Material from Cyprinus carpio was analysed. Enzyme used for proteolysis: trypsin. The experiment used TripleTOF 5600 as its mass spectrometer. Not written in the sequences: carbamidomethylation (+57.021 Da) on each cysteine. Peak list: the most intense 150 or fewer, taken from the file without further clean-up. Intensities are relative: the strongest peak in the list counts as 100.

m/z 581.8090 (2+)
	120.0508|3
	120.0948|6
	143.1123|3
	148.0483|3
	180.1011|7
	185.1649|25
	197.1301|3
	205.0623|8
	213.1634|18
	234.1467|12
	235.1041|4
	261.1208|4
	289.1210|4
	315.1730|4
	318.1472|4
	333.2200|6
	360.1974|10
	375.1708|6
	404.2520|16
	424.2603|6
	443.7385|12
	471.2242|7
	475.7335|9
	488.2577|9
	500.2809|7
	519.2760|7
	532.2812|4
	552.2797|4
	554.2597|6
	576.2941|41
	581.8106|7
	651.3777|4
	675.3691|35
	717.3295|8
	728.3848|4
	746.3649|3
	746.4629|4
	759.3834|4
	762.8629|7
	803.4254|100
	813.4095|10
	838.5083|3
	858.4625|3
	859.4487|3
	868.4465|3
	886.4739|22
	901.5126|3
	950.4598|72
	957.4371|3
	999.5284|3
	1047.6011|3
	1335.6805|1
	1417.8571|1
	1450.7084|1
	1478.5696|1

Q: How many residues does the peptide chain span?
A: 12 residues.

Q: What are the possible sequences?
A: VIM(+15.99)GAVGDAVSK
Assignment confidence: secure, 99%

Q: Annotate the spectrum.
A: 185.1649 [a2]; 213.1634 [b2]; 234.1467 [y2]; 318.1472 [internal-IM(+15.99)G]; 333.2200 [y3]; 360.1974 [b3]; 375.1708 [internal-M(+15.99)GAV]; 404.2520 [y4]; 424.2603 [b5-CH4SO]; 443.7385 [y10-CH4SO++]; 475.7335 [y10++]; 488.2577 [b5]; 500.2809 [y11-CH4SO++]; 519.2760 [y5]; 532.2812 [y11++]; 576.2941 [y6]; 581.8106 [prec++]; 675.3691 [y7]; 728.3848 [y8-H2O]; 759.3834 [b8]; 803.4254 [y9]; 950.4598 [y10]

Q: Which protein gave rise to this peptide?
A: Hemoglobin subunit alpha (hba, P02016), residues 63 to 74; it is shared, with other genes numbering 19.

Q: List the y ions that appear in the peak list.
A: y2, y3, y4, y5, y6, y7, y9, y10 and y11.

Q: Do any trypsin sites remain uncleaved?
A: Count: 0.